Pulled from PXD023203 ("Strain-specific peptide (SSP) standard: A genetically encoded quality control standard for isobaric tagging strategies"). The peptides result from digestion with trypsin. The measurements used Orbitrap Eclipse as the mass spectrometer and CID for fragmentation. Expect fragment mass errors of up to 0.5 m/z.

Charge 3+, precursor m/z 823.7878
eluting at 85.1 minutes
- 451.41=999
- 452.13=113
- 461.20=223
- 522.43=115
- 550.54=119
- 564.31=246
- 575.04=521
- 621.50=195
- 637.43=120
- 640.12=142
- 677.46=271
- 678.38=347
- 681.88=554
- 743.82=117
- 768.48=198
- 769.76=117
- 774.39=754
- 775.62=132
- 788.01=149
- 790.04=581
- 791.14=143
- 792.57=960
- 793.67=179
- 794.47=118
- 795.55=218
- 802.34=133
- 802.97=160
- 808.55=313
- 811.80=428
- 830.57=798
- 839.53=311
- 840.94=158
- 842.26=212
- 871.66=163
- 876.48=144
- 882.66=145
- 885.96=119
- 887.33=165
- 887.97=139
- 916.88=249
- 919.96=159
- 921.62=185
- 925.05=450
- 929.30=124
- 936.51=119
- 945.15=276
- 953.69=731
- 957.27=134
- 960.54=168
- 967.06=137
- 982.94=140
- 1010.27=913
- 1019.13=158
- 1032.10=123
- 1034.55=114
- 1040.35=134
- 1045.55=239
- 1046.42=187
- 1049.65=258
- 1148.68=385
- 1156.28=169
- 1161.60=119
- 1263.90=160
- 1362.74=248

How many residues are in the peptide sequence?
18 residues.

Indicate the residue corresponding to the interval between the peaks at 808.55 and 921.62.
The observed gap, 113.07, agrees with the residue mass of leucine or isoleucine (L/I), 113.08.

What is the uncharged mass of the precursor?
It comes to 2468.342 Da, via (m/z − 1.00728) × 3.

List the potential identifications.
1. (+304.21)-EGSVMLQVDVDTVNGGLK(+304.21) - 0.99

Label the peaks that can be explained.
451.41  y1
792.57  y5
1010.27  b17++
830.57  b13-H2O++
953.69  b16++
790.04  b12++
681.88  b10++
575.04  b8++
925.05  b15++
1148.68  b8
678.38  y4
808.55  b5
839.53  b13++
677.46  b4
1049.65  b7
1362.74  b10
621.50  y3
921.62  b6
793.67  y5 isotope

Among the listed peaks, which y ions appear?
y1, y3, y4 and y5.

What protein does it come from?
Selenium-binding protein 2 (Selenbp2, Q63836), residues 420 to 437.